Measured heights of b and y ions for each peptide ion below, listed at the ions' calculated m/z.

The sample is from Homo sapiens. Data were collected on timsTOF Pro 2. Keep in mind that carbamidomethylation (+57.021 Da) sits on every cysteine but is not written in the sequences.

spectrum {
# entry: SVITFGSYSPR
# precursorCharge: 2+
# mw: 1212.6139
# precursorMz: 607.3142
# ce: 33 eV
     Ion m/z Relative [%]          Ion
======================================
      914.44        100.0           y8
      359.20         62.1           y3
      666.32         52.9           y6
     1027.52         51.6           y9
      813.39         51.0           y7
      300.19         42.5           b3
      609.30         37.3           y5
      522.27         35.9           y4
      401.24         28.1           b4
      855.42         13.1           b8
}

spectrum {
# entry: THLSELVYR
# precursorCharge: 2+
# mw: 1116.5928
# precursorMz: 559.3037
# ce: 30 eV
     Ion m/z Relative [%]          Ion
======================================
      879.49        100.0           y7
      766.41         52.0           y6
      550.33         35.9           y4
      681.36         34.3           b6
      239.11         29.4           b2
      679.38         27.8           y5
      352.20         22.2           b3
      568.27         21.4           b5
      439.23         17.7           b4
      338.18         12.1           y2
}

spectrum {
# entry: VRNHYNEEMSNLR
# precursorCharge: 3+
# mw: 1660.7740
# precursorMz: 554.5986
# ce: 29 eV
     Ion m/z Relative [%]          Ion
======================================
      489.28        100.0           y4
      507.28         85.0           b4
      749.36         77.1           y6
      392.70         67.4         b6++
      521.74         56.5         b8++
      587.26         49.1         b9++
      620.32         46.4           y5
      578.26         42.3         y9++
      670.34         40.1           b5
      913.43         33.3           b7
      992.45         33.0           y8
      335.67         31.5         b5++
      402.25         30.7           y3
      744.34         29.6        b12++
     1042.47         28.8           b8
      496.73         28.1         y8++
      457.22         22.9         b7++
      878.40         15.7           y7
      784.38         15.0           b6
      370.22          9.4           b3
}

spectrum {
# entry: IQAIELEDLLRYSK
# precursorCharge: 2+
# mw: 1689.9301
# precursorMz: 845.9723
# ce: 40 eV
     Ion m/z Relative [%]          Ion
======================================
      426.27        100.0           b4
     1265.67         84.1          y10
     1023.55         79.2           y8
      553.31         76.8           y4
      313.19         74.4           b3
      894.50         73.2           y7
      912.47         63.4           b8
      668.40         59.8           b6
      779.48         54.9           y6
      242.15         50.0           b2
     1294.74         41.5          b11
      397.21         37.8           y3
     1378.76         37.8          y11
      666.39         35.4           y5
     1457.80         35.4          b12
     1136.63         30.5           y9
     1138.64         26.8          b10
     1449.79         26.8          y12
      555.31         12.2           b5
}

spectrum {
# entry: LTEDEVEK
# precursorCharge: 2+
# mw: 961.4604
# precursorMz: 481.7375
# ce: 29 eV
     Ion m/z Relative [%]          Ion
======================================
      748.34        100.0           y6
      849.38         56.6           y7
      375.22         43.4           y3
      619.29         42.9           y5
      504.27         25.2           y4
      816.36         25.2           b7
      687.32         23.9           b6
      459.21         19.0           b4
      276.16         18.1           y2
}

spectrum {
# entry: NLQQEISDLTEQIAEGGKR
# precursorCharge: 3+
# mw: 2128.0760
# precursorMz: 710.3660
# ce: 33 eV
     Ion m/z Relative [%]          Ion
======================================
      758.90        100.0        y14++
      823.42         51.1        y15++
      613.29         46.9           b5
      951.48         46.2        y17++
      702.36         37.4        y13++
      544.79         29.0        y10++
      887.45         28.2        y16++
     1403.71         27.5          y13
     1271.61         25.6          b11
      858.48         25.2           y8
     1316.68         23.7          y12
      356.19         22.1           b3
      417.26         22.1           y4
      813.41         21.8           b7
      228.13         21.0           b2
      658.84         20.2        y12++
      617.34         19.1           y6
      494.26         16.8         y9++
      730.42         14.9           y7
      484.25         14.5           b4
      546.30         12.2           y5
      726.38         12.2           b6
     1088.57          4.2          y10
}

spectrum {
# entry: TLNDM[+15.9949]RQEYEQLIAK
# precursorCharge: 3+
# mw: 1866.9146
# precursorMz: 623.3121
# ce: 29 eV
     Ion m/z Relative [%]          Ion
======================================
      827.40        100.0        y13++
      770.38         18.7        y12++
      701.42         12.3           y6
      883.94         12.2        y14++
      864.48          9.0           y7
      712.86          7.4        y11++
      502.73          6.3         b8++
      639.35          5.7        y10++
      329.18          5.3           b3
      712.81          4.8        b11++
      769.35          4.0        b12++
      432.74          3.7         y7++
      218.15          3.4           y2
      584.26          3.1         b9++
      993.53          2.9           y8
      444.21          2.9           b4
     1004.45          2.8           b8
      444.32          2.7           y4
      875.40          2.7           b7
      351.21          2.4         y6++
      591.24          2.3           b5
      648.78          2.2        b10++
      825.89          2.1        b13++
      438.21          1.9         b7++
      572.38          1.9           y5
      747.35          1.9           b6
      861.41          1.8        b14++
      497.27          1.7         y8++
     1296.55          1.6          b10
     1167.51          1.5           b9
     1424.61          1.1          b11
      331.23          0.7           y3
     1121.58          0.4           y9
}

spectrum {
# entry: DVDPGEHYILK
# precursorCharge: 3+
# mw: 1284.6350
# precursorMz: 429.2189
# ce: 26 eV
     Ion m/z Relative [%]          Ion
======================================
      337.21        100.0         y5++
      956.52         93.8           y8
      478.76         84.4         y8++
      430.24         79.2         y7++
      859.47         79.2           y7
      802.45         69.8           y6
      536.28         64.6         y9++
      536.34         54.2           y4
      673.40         43.8           y5
}

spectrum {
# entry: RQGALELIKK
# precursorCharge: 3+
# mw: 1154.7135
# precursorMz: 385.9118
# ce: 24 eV
     Ion m/z Relative [%]          Ion
======================================
      413.23        100.0           b4
      526.31         98.8           b5
      501.38         59.2           y4
      655.35         52.1           b6
      342.19         49.7           b3
      275.21         48.5           y2
      285.17         33.1           b2
      881.52         26.6           b8
      388.29         26.0           y3
      743.50         25.4           y6
      630.42         21.9           y5
      768.44          6.5           b7
}

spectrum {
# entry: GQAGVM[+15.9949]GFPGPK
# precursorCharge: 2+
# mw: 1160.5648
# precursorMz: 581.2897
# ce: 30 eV
     Ion m/z Relative [%]          Ion
======================================
      749.37        100.0           y7
      905.45         45.8           y9
      848.43         14.3           y8
      413.21         12.5           b5
      976.49         10.7          y10
      301.19          8.4           y3
      314.15          7.5           b4
      244.17          5.7           y2
      918.41          5.0          b10
      257.12          4.3           b3
      545.31          0.9           y5
      861.39          0.9           b9
}

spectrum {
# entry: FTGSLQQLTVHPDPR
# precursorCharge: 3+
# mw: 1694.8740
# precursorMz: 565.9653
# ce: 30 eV
     Ion m/z Relative [%]          Ion
======================================
      724.39        100.0        y13++
      652.36         49.5        y11++
      821.43         46.0           y7
      762.38         45.5           b7
      467.76         44.0         y8++
      606.82         40.0        b11++
      621.31         33.0           y5
      531.79         30.0         y9++
      595.82         30.0        y10++
      484.25         28.5           y4
      695.88         28.0        y12++
      720.38         27.5           y6
     1062.57         27.5           y9
      712.86         25.5        b13++
      934.51         24.5           y8
     1190.63         24.5          y10
      272.17         23.0           y2
      875.46         22.0           b8
      387.20         16.0           y3
     1075.58         14.5          b10
      634.32         13.0           b6
      774.91         11.5        y14++
      655.35         11.0        b12++
     1303.71          6.0          y11
}

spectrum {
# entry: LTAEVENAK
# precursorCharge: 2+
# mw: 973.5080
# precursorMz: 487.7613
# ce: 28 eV
     Ion m/z Relative [%]          Ion
======================================
      760.38        100.0           y7
      689.35         49.3           y6
      861.43         49.3           y8
      332.19         46.4           y3
      415.22         37.7           b4
      560.30         37.2           y5
      643.33         31.4           b6
      461.24         26.1           y4
      828.41         19.8           b8
}